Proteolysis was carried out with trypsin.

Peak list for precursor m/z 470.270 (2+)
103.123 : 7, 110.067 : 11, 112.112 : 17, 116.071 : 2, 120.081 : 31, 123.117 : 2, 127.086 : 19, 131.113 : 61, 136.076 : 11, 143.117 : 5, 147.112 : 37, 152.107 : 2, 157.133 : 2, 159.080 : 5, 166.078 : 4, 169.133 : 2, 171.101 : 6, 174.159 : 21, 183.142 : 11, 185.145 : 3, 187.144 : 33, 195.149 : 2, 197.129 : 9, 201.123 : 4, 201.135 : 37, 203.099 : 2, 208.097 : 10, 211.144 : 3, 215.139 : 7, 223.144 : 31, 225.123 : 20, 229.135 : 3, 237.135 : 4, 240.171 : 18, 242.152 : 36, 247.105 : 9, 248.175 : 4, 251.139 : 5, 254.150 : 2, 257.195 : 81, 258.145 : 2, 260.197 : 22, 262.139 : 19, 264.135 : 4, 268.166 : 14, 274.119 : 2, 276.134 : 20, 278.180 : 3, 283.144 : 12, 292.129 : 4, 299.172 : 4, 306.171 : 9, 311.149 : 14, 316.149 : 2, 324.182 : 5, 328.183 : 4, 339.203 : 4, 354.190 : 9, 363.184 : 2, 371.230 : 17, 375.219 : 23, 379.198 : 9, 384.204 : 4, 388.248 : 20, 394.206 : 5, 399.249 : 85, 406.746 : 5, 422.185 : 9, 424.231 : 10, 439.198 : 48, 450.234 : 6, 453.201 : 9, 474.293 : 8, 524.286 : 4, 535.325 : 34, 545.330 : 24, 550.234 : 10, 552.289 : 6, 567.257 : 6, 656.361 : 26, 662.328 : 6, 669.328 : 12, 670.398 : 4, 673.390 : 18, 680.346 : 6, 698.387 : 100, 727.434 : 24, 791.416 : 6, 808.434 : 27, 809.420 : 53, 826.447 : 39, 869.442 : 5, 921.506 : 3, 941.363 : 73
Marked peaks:
- y1, 147.112
- y2, 260.197
- y3, 388.248
- y4, 535.325
- y4++, 268.166
- y5, 698.387
- y6, 826.447
- b2, 242.152
- b4, 552.289
- b5, 680.346
- y3-NH3, 371.230
- y6-NH3, 809.420
- b2-NH3, 225.123
- b5-H2O, 662.328
- a4, 524.286
- int QYF, 439.198
- int QYFQ, 567.257
- Imm-F, 120.081
- Imm-Y, 136.076
Assignment: IQYFQIK
How sure: confident, 99%
Cleavages seen: 6 of 6